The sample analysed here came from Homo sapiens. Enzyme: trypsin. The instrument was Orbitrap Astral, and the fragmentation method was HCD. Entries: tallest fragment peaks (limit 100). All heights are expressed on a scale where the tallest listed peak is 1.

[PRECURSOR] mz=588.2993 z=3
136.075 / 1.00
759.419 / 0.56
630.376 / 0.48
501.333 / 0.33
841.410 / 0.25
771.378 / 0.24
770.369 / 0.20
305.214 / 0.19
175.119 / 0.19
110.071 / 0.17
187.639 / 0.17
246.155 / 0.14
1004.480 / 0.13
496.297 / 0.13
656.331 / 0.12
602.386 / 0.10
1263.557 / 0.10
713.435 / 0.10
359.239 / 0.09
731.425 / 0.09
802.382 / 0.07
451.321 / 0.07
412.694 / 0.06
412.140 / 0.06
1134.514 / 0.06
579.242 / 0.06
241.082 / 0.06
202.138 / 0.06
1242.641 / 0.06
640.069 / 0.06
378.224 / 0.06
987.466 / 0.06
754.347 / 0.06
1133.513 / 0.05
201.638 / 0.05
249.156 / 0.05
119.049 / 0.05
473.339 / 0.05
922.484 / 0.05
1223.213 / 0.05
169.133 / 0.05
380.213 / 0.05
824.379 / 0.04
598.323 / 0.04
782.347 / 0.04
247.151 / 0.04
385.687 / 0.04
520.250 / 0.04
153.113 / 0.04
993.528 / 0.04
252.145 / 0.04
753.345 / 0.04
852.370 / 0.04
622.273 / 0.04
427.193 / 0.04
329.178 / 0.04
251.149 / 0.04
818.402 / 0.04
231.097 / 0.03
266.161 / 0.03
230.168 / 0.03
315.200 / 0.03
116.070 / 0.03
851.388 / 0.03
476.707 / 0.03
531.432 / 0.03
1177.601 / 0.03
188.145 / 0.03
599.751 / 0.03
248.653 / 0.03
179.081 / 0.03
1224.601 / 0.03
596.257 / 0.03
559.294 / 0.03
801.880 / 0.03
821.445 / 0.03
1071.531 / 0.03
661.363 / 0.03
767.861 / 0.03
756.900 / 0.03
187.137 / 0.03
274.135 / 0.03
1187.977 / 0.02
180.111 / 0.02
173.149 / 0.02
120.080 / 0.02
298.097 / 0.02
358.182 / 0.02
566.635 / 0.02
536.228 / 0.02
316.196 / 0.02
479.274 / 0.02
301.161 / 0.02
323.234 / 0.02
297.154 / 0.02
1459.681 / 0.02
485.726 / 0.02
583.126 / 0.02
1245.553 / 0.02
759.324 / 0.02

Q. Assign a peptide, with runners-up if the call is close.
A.
1) [+304.2071]-PVEEYANC[+57.0215]HLAR, 99%

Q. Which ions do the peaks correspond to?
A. 110.07 [immonium H], 136.08 [immonium Y], 175.12 [y1], 246.16 [y2], 248.65 [y4²⁺], 251.15 [internal HL], 298.10 [internal C[+57.0215]H], 305.21 [intact tag], 359.24 [y3], 385.69 [y6²⁺], 412.14 [internal NC[+57.0215]H], 412.69 [y7-NH3²⁺], 473.34 [a2], 479.27 [y4-NH3], 496.30 [y4], 501.33 [b2], 602.39 [a3], 630.38 [b3], 656.33 [y5], 731.43 [a4], 753.35 [y6-NH3], 759.42 [b4], 770.37 [y6], 824.38 [y7-NH3], 841.41 [y7], 922.48 [b5], 993.53 [b6], 1004.48 [y8], 1133.51 [y9], 1134.51 [y9+i]